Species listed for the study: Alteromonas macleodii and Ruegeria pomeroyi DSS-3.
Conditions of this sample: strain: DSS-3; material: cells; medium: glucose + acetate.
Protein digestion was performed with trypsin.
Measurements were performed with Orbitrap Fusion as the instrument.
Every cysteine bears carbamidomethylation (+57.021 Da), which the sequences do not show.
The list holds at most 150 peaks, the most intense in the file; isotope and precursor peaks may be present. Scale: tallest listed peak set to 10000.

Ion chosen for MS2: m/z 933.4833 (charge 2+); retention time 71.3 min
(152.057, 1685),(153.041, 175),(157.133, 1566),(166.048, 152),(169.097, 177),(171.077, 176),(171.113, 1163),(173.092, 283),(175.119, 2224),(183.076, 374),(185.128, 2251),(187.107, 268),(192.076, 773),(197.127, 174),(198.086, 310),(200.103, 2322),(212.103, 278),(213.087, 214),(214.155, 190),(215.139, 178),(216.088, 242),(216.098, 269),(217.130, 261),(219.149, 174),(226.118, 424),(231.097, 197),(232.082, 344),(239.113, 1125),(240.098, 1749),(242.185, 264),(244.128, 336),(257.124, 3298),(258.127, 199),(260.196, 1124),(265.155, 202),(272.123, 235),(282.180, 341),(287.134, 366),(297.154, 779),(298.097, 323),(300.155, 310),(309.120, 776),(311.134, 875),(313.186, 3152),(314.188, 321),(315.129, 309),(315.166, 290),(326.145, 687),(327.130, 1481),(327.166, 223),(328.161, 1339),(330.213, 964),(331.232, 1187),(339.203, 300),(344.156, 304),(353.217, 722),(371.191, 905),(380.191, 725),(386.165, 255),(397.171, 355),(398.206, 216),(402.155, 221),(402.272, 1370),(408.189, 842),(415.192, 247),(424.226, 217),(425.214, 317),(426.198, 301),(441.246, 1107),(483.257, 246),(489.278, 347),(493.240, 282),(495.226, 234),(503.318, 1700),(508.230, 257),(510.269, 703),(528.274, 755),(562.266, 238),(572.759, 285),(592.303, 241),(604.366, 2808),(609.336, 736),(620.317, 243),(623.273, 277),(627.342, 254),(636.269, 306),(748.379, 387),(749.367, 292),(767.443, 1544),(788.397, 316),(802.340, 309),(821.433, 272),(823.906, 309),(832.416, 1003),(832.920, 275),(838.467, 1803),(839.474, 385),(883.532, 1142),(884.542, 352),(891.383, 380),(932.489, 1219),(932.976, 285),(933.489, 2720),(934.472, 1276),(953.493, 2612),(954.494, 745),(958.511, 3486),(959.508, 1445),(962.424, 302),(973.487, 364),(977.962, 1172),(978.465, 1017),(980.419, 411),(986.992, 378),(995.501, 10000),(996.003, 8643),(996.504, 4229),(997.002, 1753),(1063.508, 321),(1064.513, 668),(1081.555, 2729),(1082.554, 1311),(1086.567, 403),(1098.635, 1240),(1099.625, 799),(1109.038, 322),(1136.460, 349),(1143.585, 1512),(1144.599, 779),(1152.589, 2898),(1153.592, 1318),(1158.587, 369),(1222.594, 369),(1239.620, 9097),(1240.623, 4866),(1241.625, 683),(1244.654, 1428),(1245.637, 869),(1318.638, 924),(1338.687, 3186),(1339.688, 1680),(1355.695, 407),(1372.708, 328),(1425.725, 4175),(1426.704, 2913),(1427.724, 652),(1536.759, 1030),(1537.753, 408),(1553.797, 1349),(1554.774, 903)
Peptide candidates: {"LAQQSVSAQDAYTTAALK": "99%"}
PTMs: none | Chemical formula: C80H132N22O29 | Error: -0.5 ppm | Explained intensity: 48% | Bond coverage: 14 of 17 | Source protein: Penicillin amidase family protein (SPO2078, Q5LRP7) | Protein positions: 120-137 | Organism: Ruegeria pomeroyi | Observed mass: 1864.952 Da | Residues the ladder does not order: L1-A2, A11-Y12, L17-K18
Peaks accounted for:
m/z 157.133: a2
m/z 169.097: internal SV-H2O
m/z 173.092: internal TA
m/z 185.128: b2
m/z 187.107: internal SV
m/z 198.086: internal QS-H2O
m/z 200.103: internal AQ
m/z 216.098: internal QS
m/z 226.118: internal TAA-H2O
m/z 242.185: y2-H2O
m/z 244.128: internal TAA
m/z 257.124: internal QQ
m/z 258.127: internal QQ M+1
m/z 260.196: y2
m/z 287.134: internal SAQ
m/z 297.154: internal QSV-H2O
m/z 313.186: b3
m/z 314.188: b3 M+1
m/z 315.129: internal AQD
m/z 315.166: internal QSV
m/z 326.145: internal QQS-H2O
m/z 328.161: internal AQQ
m/z 331.232: y3
m/z 344.156: internal QQS
m/z 386.165: internal AQDA
m/z 402.272: y4
m/z 415.192: internal AQQS
m/z 441.246: b4
m/z 503.318: y5
m/z 510.269: b5-H2O
m/z 528.274: b5
m/z 604.366: y6
m/z 609.336: b6-H2O
m/z 620.317: y12²⁺
m/z 627.342: b6
m/z 821.433: y8-NH3
m/z 832.416: y16-H2O²⁺
m/z 832.920: y16-H2O²⁺ M+1
m/z 838.467: y8
m/z 839.474: y8 M+1
m/z 933.489: precursor²⁺
m/z 953.493: y9
m/z 954.494: y9 M+1
m/z 1064.513: y10-NH3
m/z 1081.555: y10
m/z 1082.554: y10 M+1
m/z 1152.589: y11
m/z 1153.592: y11 M+1
m/z 1222.594: y12-NH3
m/z 1239.620: y12
m/z 1240.623: y12 M+1
m/z 1241.625: y12 M+2
m/z 1338.687: y13
m/z 1339.688: y13 M+1
m/z 1425.725: y14
m/z 1536.759: y15-NH3
m/z 1537.753: y15-NH3 M+1